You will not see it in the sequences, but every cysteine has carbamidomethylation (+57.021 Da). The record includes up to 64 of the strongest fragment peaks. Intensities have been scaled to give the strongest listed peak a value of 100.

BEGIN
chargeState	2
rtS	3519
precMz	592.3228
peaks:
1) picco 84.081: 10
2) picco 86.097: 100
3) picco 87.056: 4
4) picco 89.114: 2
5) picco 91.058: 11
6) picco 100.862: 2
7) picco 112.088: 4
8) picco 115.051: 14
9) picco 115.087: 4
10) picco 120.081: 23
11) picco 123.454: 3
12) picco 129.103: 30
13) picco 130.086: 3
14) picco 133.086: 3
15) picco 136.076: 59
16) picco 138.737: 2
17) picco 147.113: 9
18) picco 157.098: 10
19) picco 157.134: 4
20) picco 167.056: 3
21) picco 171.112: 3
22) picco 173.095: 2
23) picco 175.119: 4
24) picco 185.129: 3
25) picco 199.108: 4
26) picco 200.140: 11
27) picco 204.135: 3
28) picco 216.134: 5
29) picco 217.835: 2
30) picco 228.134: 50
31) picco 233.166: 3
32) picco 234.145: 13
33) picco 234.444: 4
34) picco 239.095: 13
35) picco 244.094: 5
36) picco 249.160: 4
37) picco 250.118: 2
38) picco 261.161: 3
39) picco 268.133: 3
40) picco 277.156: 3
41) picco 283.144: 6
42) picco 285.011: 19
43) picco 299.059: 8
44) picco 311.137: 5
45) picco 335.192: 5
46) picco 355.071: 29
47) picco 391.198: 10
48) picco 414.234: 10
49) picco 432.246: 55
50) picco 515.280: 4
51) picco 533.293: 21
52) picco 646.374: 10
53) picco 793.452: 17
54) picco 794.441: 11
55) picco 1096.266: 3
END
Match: [+43.0058]-ALYFITPTSK (confidence 99%)
Modified residues: carbamylation on the N-terminus; Molecular formula: C56H86N12O16; Monoisotopic mass: 1182.6285 Da; Precursor error: +2.2 ppm; Share of listed intensity explained: 76%; Organism: Homo sapiens; Residues the ladder does not order: none
Fragment annotation:
ion	m/z
imm. K-NH3	84.081
imm. L/I	86.097
a1	87.056
b1	115.051
imm. F	120.081
y1-H2O	129.103
y1-NH3	130.086
imm. Y	136.076
y1	147.113
internal TP-CO	171.112
internal TP	199.108
a2	200.140
y2-H2O	216.134
b2	228.134
internal FI-CO	233.166
y2	234.145
internal LY-CO	249.160
internal FI	261.161
internal LY	277.156
internal YF-CO	283.144
internal YF	311.137
y3	335.192
b3	391.198
y4-H2O	414.234
y4	432.246
y5-H2O	515.280
y5	533.293
y6	646.374
y7	793.452

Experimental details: The sample was prepared from Homo sapiens. Sample details: material: lung tissue; clinical group: lung squamous cell carcinoma tumor; method: label-free LC-MS/MS, Q Exactive, basic reversed-phase fractionation; fraction: bRPLC fraction 09. Proteins were digested with trypsin. Precursor fragmentation: HCD.